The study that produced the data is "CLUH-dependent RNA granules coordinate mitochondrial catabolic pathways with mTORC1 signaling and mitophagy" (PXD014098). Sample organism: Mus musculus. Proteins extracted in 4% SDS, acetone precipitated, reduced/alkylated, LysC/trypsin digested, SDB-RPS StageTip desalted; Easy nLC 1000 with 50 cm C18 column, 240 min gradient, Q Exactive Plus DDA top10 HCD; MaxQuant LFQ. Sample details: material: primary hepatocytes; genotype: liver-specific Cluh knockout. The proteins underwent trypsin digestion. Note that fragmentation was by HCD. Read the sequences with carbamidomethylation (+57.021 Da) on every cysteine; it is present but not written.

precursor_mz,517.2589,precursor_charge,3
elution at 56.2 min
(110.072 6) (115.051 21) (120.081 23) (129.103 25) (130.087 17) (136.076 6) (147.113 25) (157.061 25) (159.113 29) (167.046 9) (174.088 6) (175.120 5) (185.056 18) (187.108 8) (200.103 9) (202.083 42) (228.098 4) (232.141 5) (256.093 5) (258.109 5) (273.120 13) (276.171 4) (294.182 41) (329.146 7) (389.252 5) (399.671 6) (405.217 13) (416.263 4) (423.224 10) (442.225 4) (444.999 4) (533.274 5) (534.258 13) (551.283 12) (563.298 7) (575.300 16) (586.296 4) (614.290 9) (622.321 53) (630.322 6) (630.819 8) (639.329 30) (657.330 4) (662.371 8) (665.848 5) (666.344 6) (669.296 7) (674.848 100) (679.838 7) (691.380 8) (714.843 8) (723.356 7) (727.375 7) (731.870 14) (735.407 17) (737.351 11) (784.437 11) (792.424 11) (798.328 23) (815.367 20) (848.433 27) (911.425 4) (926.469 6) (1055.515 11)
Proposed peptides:
#1 SNAQRQ[+0.9840]EIAQEFK (confidence 0.80)
#2 SNAQ[+0.9840]RQEIAQEFK (confidence 0.15)
The peaks do not settle the modification site.
Protein: Annexin A5 (Anxa5, P48036)
Protein positions: 44-56
Taxon: Mus musculus
Measured neutral mass: 1548.755 Da
Assigned peaks (best match):
| m/z | ion |
|---|---|
| 147.11 | y1 |
| 294.18 | y2 |
| 423.22 | y3 |
| 551.28 | y4 |
| 622.32 | y5 |
| 735.41 | y6 |
| 575.30 | y9 2+ |
| 639.33 | y10 2+ |
| 674.85 | y11 2+ |
| 731.87 | y12 2+ |
| 202.08 | b2 |
| 273.12 | b3 |
| 815.37 | b7 |
| 129.10 | y1-H2O |
| 130.09 | y1-NH3 |
| 276.17 | y2-H2O |
| 405.22 | y3-H2O |
| 533.27 | y4-H2O |
| 534.26 | y4-NH3 |
| 630.32 | y10-H2O 2+ |
| 630.82 | y10-NH3 2+ |
| 665.85 | y11-H2O 2+ |
| 723.36 | y12-NH3 2+ |
| 185.06 | b2-NH3 |
| 256.09 | b3-NH3 |
| 669.30 | b6-NH3 |
| 399.67 | b7-NH3 2+ |
| 911.43 | b8-NH3 |
| 174.09 | a2 |
| 200.10 | int. AQ |
| 258.11 | int. QE |
| 329.15 | int. AQE |
| 120.08 | imm. F |
| 666.34 | y11-H2O 2+ isotope |